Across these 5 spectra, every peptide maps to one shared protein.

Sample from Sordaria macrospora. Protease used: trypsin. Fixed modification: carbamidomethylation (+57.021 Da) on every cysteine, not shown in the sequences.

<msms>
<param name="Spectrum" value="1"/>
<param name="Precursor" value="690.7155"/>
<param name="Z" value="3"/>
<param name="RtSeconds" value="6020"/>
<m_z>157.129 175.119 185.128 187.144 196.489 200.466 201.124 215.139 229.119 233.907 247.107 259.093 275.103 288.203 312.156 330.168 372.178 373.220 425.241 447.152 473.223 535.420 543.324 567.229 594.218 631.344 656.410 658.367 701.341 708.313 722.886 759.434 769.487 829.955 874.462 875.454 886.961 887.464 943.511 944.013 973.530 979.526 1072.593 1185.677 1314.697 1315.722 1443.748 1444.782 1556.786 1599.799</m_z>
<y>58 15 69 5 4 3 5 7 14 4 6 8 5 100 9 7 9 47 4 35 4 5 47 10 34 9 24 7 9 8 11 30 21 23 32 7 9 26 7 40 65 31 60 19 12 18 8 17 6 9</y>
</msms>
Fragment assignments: y2 (288.20); b2 (185.13); y8 (973.53); y9 (1072.59); y7 (874.46); y6 (759.43); y10 (1185.68); y1 (175.12); int. LD (229.12); y5 (631.34); y15 2+ (886.96); int. LDT-H2O (312.16); int. LEE (372.18); y12 (1443.75); int. EE (259.09); int. LDT (330.17); y16 2+ (943.51); int. TL (215.14); int. TL-CO (187.14); int. LD-CO (201.12); int. TLEE (473.22)
First choice: IALDTLEELVVDKVEDLR 99%
Likely co-fragmented peptide: QYDGFLLGIPTR, charge 2, m/z 690.37; its peaks: y3 (373.22); y5 (543.32); y6 (656.41); y7 (769.49)

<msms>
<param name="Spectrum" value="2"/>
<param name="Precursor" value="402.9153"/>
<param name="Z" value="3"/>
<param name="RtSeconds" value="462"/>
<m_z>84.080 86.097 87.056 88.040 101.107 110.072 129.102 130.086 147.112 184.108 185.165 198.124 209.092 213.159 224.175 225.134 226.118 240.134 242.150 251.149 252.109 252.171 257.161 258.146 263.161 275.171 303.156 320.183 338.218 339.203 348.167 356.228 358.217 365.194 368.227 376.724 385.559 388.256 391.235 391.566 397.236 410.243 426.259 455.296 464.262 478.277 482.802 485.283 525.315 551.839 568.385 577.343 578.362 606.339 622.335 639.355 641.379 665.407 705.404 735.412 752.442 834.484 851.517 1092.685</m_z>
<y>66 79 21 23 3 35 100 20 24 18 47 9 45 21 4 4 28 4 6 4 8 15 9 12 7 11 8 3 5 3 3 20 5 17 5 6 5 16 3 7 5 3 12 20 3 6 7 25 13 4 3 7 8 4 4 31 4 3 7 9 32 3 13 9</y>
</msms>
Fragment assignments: y1-H2O (129.10); imm(L/I) (86.10); imm(K-NH3) (84.08); int. IV-CO (185.17); imm(H) (110.07); y6 (752.44); y5 (639.36); b2-NH3 (226.12); y1 (147.11); a1 (87.06); int. IV (213.16); b3 (356.23); b4 (455.30); y1-NH3 (130.09); int. INH (365.19); y3 (388.26); y4 (525.32); y7 (851.52); y7 2+ (426.26); y2-NH3 (258.15); y2 (275.17); y2-H2O (257.16); y9 (1092.69); y6-NH3 (735.41); int. NH (252.11); y4 2+ (263.16); y8 2+ (482.80); y6 2+ (376.72); int. INHL (478.28); int. LQ (242.15); p-NH3 3+ (397.24); b3-H2O (338.22); y5-NH3 (622.34); b2-H2O (225.13); int. HL (251.15); b3-NH3 (339.20); imm(K) (101.11); y5 2+ (320.18); b7 2+ (410.24); y7-NH3 (834.48); b6-NH3 (665.41); int. VINH (464.26); b5 (568.39)
First choice: NKIVINHLQK 99%

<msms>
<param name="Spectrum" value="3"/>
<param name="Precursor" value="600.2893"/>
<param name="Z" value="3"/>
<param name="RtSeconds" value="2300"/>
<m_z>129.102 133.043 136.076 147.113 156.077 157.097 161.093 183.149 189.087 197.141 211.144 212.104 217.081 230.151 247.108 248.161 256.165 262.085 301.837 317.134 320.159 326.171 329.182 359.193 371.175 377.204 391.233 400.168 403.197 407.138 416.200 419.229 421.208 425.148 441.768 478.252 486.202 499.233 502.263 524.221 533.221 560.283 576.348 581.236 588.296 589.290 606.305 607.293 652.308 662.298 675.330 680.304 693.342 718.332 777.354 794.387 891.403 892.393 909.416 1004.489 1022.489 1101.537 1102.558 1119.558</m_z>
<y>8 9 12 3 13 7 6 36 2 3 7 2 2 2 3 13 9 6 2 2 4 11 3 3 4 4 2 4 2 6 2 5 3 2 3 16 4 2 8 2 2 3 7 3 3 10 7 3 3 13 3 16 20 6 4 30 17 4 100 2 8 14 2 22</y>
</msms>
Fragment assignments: y8 (909.42); int. PI-CO (183.15); y7 (794.39); y10 (1119.56); y6 (693.34); y8-H2O (891.40); y4 (478.25); b6 (680.30); y10-H2O (1101.54); b6-H2O (662.30); y2 (248.16); imm(Y) (136.08); int. PID (326.17); y5-NH3 (589.29); imm(C(cam)) (133.04); b3 (256.17); y9 (1022.49); a2 (129.10); b5-H2O (502.26); y5 (606.31); int. PI (211.14); b2 (157.10); int. TC (262.09); int. YTC-H2O (407.14); int. TS-CO (161.09); b4 (419.23); int. CPID (486.20); int. GVY (320.16); int. CPI (371.18); y3 (377.20); y8-NH3 (892.39); b7 (777.35); a6 (652.31); y10 2+ (560.28); int. GVYT (421.21); y1 (147.11); y5-H2O (588.30); y3-H2O (359.19); y6-H2O (675.33); int. TS (189.09); a4 (391.23); int. VYTC (524.22); int. DT (217.08); int. YTC (425.15); y2-H2O (230.15); y9-H2O (1004.49)
First choice: VGVYTCPIDTSQTETK 99%

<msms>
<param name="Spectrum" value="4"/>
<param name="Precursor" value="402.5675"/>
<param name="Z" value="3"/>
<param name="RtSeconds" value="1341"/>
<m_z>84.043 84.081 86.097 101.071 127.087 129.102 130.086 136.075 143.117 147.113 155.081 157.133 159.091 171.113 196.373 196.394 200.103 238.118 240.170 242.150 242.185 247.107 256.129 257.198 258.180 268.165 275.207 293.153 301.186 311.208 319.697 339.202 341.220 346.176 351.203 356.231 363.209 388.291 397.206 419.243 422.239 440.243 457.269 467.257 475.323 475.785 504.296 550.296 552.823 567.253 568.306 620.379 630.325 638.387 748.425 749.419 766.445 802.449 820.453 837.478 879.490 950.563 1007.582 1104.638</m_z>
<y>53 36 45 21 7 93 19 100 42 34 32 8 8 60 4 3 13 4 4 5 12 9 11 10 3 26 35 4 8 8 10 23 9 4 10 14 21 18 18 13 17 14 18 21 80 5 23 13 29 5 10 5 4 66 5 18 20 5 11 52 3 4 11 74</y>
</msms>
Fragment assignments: imm(Y) (136.08); y1-H2O (129.10); y4 (475.32); y10 (1104.64); y5 (638.39); a2 (171.11); imm(Q-NH3) (84.04); y7 (837.48); imm(L/I) (86.10); imm(K-NH3) (84.08); y2 (275.21); y1 (147.11); int. PG (155.08); y10 2+ (552.82); int. PGL (268.17); y9 2+ (504.30); int. PGLA (339.20); imm(Q) (101.07); int. PGLAQ (467.26); y6 (766.45); y1-NH3 (130.09); y3 (388.29); y6-NH3 (749.42); b5-H2O (422.24); y7 2+ (419.24); int. AQ (200.10); b6-H2O (550.30); int. IK (242.19); b3 (256.13); y9 (1007.58); y7-NH3 (820.45); y5 2+ (319.70); b4-H2O (351.20); b6 (568.31); y2-H2O (257.20); int. PG-CO (127.09); y8 2+ (475.79); int. GLA (242.15); y6-H2O (748.43); y5-H2O (620.38); int. PGLAQY (630.33); b3-H2O (238.12); y8 (950.56); y2-NH3 (258.18)
First choice: TPGLAQYSIKK 99%

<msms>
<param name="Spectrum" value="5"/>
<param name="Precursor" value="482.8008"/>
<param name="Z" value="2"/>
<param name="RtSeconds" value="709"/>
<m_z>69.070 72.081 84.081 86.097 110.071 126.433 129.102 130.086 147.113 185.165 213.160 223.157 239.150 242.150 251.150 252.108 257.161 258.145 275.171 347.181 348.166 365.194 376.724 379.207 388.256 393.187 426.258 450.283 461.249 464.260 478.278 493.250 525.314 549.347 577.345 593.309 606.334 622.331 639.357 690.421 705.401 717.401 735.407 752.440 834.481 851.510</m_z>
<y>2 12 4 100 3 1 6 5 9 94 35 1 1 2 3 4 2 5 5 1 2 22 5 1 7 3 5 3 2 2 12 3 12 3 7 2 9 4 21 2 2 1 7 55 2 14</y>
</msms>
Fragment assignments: imm(L/I) (86.10); a2 (185.17); y6 (752.44); b2 (213.16); int. INH (365.19); y5 (639.36); y7 (851.51); y4 (525.31); imm(V) (72.08); int. INHL (478.28); y1 (147.11); b5 (577.35); y3 (388.26); y1-H2O (129.10); y1-NH3 (130.09); y2 (275.17); y2-NH3 (258.15); y7 2+ (426.26); y6 2+ (376.72); y5-NH3 (622.33); int. NH (252.11); imm(K-NH3) (84.08); int. HL (251.15); a5 (549.35); imm(H) (110.07); int. NHLQ (493.25); int. VINH (464.26); y2-H2O (257.16); int. LQ (242.15); y7-NH3 (834.48); int. HLQ (379.21); int. HL-CO (223.16)
First choice: IVINHLQK 99%

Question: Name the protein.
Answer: T-complex protein 1 subunit theta (SMACR_01988, A0A8S8ZQT0).

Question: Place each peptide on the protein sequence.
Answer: NKIVINHLQK (52-61), IVINHLQK (54-61), IALDTLEELVVDKVEDLR (137-154), VGVYTCPIDTSQTETK (239-254), TPGLAQYSIKK (430-440).

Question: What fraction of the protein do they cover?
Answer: Residues covered: 55; residues in the protein: 543; coverage: 10%.